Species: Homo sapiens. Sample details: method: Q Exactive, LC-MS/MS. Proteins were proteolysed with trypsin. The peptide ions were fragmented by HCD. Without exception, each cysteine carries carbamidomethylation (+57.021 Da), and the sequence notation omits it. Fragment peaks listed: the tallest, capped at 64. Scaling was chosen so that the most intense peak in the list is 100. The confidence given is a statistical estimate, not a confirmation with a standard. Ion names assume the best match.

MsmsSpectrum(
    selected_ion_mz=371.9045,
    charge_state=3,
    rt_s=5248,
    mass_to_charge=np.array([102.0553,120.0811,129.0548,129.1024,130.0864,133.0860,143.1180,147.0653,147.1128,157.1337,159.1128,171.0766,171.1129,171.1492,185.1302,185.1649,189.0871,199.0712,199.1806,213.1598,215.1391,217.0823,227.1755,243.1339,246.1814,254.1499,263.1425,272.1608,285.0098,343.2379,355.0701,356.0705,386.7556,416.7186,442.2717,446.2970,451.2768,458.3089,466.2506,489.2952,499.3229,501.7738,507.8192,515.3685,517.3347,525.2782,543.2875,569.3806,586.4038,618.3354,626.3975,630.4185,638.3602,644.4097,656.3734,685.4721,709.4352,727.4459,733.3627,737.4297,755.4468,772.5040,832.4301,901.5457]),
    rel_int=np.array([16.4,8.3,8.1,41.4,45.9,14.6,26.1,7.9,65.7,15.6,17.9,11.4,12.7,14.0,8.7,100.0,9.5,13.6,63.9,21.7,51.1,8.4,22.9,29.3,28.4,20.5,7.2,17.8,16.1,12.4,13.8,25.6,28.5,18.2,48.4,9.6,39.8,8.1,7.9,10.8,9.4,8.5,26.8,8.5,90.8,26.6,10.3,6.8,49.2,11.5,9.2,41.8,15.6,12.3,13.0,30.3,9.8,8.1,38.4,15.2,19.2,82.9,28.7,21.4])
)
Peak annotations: y1 +K = 147.1128; y2 +V = 246.1814; y4 +RI = 515.3685; y5 +A = 586.4038; y6 +V = 685.4721; y6 2+ = 343.2379; y7 +S = 772.5040; y7 2+ = 386.7556; y8 +E = 901.5457; y8 2+ = 451.2768; y9 2+ +L = 507.8192; b2 +VL = 213.1598; b7 = 755.4468; y1-H2O = 129.1024; y1-NH3 = 130.0864; y5-NH3 = 569.3806; y8-H2O 2+ = 442.2717; b7-H2O = 737.4297; a2 = 185.1649; a7 = 727.4459; internal-VA-CO = 143.1180; internal-VA = 171.1129; internal-ES-CO = 189.0871; internal-ES-H2O = 199.0712; internal-LE-CO = 215.1391; internal-ES = 217.0823; internal-LE = 243.1339; imm E = 102.0553
Top candidate: VLESVARIVK
Probability: 0.99
Modified residues: none | Elemental formula: C50H92N14O14 | Matched intensity: 56% | Backbone bonds with an ion: 9 of 9 | Species: Homo sapiens | Observed mass: 1112.692 Da | Order not shown by the fragments: none